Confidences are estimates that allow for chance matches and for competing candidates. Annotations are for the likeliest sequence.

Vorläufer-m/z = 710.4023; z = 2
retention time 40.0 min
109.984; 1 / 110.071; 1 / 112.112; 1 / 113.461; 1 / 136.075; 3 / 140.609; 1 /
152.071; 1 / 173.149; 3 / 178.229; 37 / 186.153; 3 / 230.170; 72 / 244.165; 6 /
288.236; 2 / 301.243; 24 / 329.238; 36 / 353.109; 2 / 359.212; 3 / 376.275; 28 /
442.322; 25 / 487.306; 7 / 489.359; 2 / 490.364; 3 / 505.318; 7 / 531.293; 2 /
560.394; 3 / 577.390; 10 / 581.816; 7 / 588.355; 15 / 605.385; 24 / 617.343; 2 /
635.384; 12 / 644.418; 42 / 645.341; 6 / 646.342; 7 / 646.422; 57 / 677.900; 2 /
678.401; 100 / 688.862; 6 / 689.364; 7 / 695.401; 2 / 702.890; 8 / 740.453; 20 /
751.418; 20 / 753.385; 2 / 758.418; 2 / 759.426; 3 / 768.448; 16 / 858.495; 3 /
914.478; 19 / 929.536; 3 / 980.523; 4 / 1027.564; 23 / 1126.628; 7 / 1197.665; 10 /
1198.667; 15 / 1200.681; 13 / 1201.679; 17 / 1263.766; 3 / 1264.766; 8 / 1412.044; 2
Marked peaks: {"y1 +K[TMT6plex]": 376.275, "y2 +E": 505.318, "b1 +[TMT6plex]-V": 329.238, "b2 +L": 442.322, "b3 +Y": 605.385, "b4 +Y": 768.448, "y2-18": 487.306, "y3-64": 588.355, "y4-64": 751.418, "y5-64": 914.478, "y6-64": 1027.564, "b6-64": 980.523, "a1": 301.243, "a3": 577.390, "a4": 740.453, "precursor-64^2": 678.401, "Imm-Y": 136.075, "whole tag": 230.170}
Assignment: [TMT6plex]-VLYYM[Oxidation]EK[TMT6plex], high
Chemical formula: C61[13C]8H108N10[15N]2O17S; Protein match: Lipolysis-stimulated lipoprotein receptor (Lsr, Q9WU74); Location: 347-353; Organism: Rattus norvegicus; Residues whose order the peaks leave open: none

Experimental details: Organism of origin: Rattus norvegicus. The digestion used trypsin. The fragmentation method was HCD, and the measurements were made on Q Exactive.